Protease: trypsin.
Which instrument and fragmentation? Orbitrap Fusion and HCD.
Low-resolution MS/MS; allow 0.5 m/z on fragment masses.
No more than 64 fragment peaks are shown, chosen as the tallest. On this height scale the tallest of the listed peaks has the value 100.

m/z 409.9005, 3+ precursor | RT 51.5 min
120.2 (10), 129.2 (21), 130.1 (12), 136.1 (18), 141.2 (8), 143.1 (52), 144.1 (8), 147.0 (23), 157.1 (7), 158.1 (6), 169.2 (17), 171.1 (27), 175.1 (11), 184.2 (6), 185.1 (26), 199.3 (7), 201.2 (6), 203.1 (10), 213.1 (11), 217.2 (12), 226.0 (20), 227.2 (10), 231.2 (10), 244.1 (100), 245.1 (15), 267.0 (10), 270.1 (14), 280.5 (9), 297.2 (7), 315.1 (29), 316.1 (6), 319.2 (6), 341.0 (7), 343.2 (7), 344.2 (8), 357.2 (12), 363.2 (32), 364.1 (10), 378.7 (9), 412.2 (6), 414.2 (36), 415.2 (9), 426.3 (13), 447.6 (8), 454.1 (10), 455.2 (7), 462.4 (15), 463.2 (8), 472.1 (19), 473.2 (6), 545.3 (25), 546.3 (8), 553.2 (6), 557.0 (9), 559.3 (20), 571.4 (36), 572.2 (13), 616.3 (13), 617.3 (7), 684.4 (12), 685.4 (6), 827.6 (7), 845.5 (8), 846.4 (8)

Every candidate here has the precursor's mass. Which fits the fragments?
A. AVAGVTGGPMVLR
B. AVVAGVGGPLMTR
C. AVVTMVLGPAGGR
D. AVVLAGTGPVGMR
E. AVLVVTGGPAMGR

Option D.

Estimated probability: 99%
Marked peaks: 143.1: a2; 414.2: y9-H2O^2+; 363.2: y3; 171.1: b2; 559.3: y5; 270.1: b3; 616.3: y6; 175.1: y1; 364.1: y3 isotope; 845.5: y9; 157.1: y1-H2O